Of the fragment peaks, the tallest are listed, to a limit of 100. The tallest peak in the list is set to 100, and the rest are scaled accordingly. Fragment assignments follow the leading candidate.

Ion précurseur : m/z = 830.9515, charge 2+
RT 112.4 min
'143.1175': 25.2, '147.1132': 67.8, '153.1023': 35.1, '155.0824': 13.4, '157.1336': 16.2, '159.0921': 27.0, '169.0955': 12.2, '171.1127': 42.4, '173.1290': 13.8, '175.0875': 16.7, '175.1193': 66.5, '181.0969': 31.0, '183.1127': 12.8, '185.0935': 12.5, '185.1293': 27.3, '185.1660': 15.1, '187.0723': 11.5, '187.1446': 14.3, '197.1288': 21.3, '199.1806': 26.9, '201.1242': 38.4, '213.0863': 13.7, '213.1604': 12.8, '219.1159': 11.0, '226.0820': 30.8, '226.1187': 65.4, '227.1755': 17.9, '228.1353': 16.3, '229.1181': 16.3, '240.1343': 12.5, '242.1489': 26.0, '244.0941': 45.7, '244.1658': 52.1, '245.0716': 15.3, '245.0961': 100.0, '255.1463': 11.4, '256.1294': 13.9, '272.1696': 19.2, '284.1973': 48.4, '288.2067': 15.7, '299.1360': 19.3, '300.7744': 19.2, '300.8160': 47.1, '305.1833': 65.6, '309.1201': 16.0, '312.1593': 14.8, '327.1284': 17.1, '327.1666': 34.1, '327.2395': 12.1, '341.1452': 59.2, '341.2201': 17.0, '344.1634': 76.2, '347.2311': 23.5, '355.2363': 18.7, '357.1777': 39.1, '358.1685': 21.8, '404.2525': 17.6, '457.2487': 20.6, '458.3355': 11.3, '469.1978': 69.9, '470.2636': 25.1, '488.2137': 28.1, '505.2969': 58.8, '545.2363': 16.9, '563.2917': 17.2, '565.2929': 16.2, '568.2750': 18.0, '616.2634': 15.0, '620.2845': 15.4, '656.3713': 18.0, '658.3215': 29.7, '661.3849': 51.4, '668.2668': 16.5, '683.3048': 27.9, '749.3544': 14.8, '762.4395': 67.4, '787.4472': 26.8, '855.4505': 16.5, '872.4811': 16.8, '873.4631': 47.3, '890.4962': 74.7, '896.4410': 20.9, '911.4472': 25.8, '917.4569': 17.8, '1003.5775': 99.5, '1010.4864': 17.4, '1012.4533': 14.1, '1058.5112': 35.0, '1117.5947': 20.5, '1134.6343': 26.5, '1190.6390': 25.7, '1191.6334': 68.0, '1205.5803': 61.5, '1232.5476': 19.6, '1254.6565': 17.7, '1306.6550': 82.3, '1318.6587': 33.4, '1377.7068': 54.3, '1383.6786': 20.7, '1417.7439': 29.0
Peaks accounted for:
| m/z | ion |
|---|---|
| 1003.5775 | y10 |
| 1306.6550 | y13 |
| 890.4962 | y9 |
| 1191.6334 | y12 |
| 147.1132 | y1 |
| 762.4395 | y8 |
| 305.1833 | y3 |
| 505.2969 | y5 |
| 1377.7068 | y14 |
| 661.3849 | y7 |
| 284.1973 | b3 |
| 873.4631 | y9-NH3 |
| 244.0941 | internal ADG |
| 171.1127 | b2 |
| 357.1777 | internal GIAD |
| 153.1023 | b2-H2O |
| 658.3215 | b7 |
| 1134.6343 | y11 |
| 242.1489 | internal GIA |
| 143.1175 | a2 |
| 470.2636 | b5 |
| 1117.5947 | y11-NH3 |
| 355.2363 | b4 |
| 404.2525 | y4 |
| 872.4811 | y9-H2O |
| 327.2395 | a4 |
Best match: LGIADGMLQTGVTVGTK (prob. 0.99)
PTMs: none | Elemental formula: C71H125N19O24S | Calculated mass: 1659.8866 Da | Error: +1.1 ppm | Matched intensity: 39% | Bonds covered: 13 of 16 | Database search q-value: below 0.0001 | From protein: Reticulon 4 interacting protein 1 (Rtn4ip1, A0ABK0LH61) | Position in protein: 311-327 | Species: Rattus norvegicus

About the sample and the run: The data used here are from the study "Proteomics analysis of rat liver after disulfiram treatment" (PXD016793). Sample species: Rattus norvegicus. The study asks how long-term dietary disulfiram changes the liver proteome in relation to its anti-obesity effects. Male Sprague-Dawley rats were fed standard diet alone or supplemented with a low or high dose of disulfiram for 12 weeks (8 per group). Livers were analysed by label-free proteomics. Sample conditions: strain: Sprague-Dawley; material: liver; treatment: disulfiram; dose: 100 mg/kg body weight; medium: standard diet; time: 12 weeks. The protein sample was treated with trypsin for digestion. Spectra were recorded on Q Exactive using HCD fragmentation.